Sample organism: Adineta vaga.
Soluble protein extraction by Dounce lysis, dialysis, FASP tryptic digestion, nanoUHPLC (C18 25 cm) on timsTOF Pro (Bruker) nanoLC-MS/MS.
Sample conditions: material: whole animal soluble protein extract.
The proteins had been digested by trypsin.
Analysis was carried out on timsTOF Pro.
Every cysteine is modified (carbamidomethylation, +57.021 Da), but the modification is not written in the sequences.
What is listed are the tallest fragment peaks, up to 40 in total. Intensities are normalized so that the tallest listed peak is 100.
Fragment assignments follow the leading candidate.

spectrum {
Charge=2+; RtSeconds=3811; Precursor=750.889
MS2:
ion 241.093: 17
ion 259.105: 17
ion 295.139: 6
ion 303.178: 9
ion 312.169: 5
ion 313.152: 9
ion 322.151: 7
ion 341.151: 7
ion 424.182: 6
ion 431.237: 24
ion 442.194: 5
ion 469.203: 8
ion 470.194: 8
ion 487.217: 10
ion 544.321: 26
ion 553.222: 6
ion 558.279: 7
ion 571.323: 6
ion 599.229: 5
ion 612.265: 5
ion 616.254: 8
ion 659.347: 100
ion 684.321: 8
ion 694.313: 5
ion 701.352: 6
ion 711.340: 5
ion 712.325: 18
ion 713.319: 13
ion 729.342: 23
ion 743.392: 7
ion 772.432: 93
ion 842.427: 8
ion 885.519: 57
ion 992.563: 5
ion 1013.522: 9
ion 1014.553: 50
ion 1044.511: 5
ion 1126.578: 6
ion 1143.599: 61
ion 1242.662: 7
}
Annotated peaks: nothing assigned
ID: unassigned